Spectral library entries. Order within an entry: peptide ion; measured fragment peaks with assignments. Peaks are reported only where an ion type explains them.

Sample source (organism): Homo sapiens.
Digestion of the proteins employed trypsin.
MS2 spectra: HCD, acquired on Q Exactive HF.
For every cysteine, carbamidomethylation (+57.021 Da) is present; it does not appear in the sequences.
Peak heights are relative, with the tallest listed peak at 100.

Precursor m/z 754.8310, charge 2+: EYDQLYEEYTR
136.076:96 Y immonium
175.119:20 y(1)
244.093:31 internal-DQ
251.102:7 internal-YD-CO
265.118:58 a(2)
275.103:23 b(2)-H2O
276.167:8 y(2)
279.097:7 internal-YD
293.113:11 b(2)
390.130:27 b(3)-H2O
407.156:21 internal-YDQ
422.200:6 y(3)-NH3
439.229:16 y(3)
518.184:12 b(4)-H2O
568.274:21 y(4)
697.315:44 y(5)
860.378:100 y(6)
973.463:44 y(7)
1084.497:12 y(8)-NH3
1101.521:18 y(8)
1216.549:33 y(9)
Match probability: 99%

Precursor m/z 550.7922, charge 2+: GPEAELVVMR
127.087:47 a(2)
155.081:90 b(2)
158.092:15 y(1)-NH3
175.119:100 y(1)
284.124:21 b(3)
617.378:24 y(5)
746.421:33 y(6)
817.458:45 y(7)
946.501:22 y(8)
Match probability: 99%